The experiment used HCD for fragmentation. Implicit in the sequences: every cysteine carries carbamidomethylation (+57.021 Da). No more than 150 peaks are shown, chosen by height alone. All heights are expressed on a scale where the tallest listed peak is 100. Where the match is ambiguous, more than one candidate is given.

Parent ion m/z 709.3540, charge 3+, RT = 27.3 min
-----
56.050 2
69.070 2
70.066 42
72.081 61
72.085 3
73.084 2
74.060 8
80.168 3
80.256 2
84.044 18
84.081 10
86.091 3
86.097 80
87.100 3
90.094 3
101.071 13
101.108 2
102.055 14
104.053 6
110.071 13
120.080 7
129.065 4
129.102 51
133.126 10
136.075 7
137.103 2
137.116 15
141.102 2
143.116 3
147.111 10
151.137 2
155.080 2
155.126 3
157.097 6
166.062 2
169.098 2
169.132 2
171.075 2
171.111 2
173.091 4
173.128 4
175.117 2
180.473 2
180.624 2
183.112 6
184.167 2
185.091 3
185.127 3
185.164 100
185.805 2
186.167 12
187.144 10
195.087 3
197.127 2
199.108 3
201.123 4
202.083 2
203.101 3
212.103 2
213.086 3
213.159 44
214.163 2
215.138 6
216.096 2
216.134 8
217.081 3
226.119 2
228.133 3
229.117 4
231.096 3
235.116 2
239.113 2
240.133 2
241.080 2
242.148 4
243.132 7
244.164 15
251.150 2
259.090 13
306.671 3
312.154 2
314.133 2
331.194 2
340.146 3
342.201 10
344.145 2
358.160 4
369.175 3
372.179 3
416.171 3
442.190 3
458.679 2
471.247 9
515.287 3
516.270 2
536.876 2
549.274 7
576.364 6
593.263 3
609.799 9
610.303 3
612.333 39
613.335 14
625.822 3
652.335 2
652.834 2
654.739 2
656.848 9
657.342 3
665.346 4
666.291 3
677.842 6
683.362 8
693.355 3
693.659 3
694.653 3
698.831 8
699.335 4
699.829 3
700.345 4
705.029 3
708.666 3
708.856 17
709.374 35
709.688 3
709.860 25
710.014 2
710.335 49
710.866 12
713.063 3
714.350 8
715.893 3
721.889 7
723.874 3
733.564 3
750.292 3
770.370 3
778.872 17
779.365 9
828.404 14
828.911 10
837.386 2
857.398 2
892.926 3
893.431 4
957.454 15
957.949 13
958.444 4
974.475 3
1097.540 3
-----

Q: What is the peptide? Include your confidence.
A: VIEEVEDSKPDTTAPPSSPK (prob. 0.99)

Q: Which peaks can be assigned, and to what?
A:
185.164  a2
86.097  L/I immonium
72.081  V immonium
129.102  y1-H2O
213.159  b2
70.066  P immonium
612.333  y6
84.044  E-H2O immonium
778.872  y15++
957.454  y18++
244.164  y2
828.404  y16++
102.055  E immonium
613.335  y6 13C
259.090  EE internal
957.949  y18++ 13C
186.167  a2 13C
147.111  y1
828.911  y16++ 13C
342.201  b3
84.081  K-NH3 immonium
471.247  b4
74.060  y1++
216.134  SK internal
683.362  y7
714.350  y14++
243.132  IE internal
549.274  y11++
157.097  y3-H2O++
215.138  IE-CO internal
958.444  y18++ 13C2
358.160  EEV internal
201.123  EV-CO internal
173.091  TA internal
893.431  y17++ 13C
229.117  EV internal
306.671  y6++
515.287  y5
231.096  EE-CO internal
87.100  L/I immonium 13C
340.146  EEV-H2O internal
213.086  PD internal
892.926  y17++
185.091  PS internal
1097.540  y11
217.081  DT internal
203.101  TT internal
369.175  PPSS internal
344.145  VED internal
73.084  V immonium 13C
101.108  K immonium
241.080  EE-H2O internal
331.194  y3
155.080  TA-H2O internal
141.102  AP-CO internal
169.098  AP internal
214.163  b2 13C
314.133  PDT internal

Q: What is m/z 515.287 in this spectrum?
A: m/z 515.287 is labelled y5, which refers to the last 5 residues (PSSPK), charge 1+.

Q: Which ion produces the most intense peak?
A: The ion a2 gives the peak at m/z 185.164; it corresponds to the first 2 residues (VI), charge 1+, minus CO.